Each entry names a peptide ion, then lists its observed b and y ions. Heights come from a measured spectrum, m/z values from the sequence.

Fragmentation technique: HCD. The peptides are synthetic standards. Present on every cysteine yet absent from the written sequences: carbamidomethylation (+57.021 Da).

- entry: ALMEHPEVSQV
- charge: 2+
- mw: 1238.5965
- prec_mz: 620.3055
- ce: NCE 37
|m/z|RA [%]|ion|
|:-:|:-:|:-:|
|118.086|30|y1|
|185.128|39|b2|
|445.212|18|b4|
|582.270|100|b5|
|679.323|14|b6|
|808.366|80|b7|
|907.434|27|b8|
|994.466|17|b9|

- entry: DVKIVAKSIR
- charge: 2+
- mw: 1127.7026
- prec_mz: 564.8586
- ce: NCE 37
|m/z|RA [%]|ion|
|:-:|:-:|:-:|
|175.119|15|y1|
|215.103|4|b2|
|287.687|1|y5(2+)|
|288.203|2|y2|
|337.221|5|y6(2+)|
|343.198|7|b3|
|375.235|8|y3|
|393.763|6|y7(2+)|
|456.282|18|b4|
|457.811|29|y8(2+)|
|503.330|12|y4|
|507.345|7|y9(2+)|
|555.350|3|b5|
|574.367|43|y5|
|626.387|1|b6|
|673.436|100|y6|
|786.520|69|y7|
|914.615|17|y8|

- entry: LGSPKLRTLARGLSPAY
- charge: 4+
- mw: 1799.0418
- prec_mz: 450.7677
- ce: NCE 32
|m/z|RA [%]|ion|
|:-:|:-:|:-:|
|171.113|16|b2|
|182.081|100|y1|
|253.118|4|y2|
|258.145|6|b3|
|350.171|1|y3|
|376.742|1|b7(2+)|
|398.587|2|b11(3+)|
|417.595|1|b12(3+)|
|427.266|1|b8(2+)|
|455.289|4|b13(3+)|
|483.808|1|b9(2+)|
|484.300|83|b14(3+)|
|516.651|11|b15(3+)|
|540.330|17|b16(3+)|
|562.993|1|y16(3+)|
|597.378|9|b11(2+)|
|625.888|2|b12(2+)|
|682.430|6|b13(2+)|
|725.946|37|b14(2+)|
|771.959|1|y14(2+)|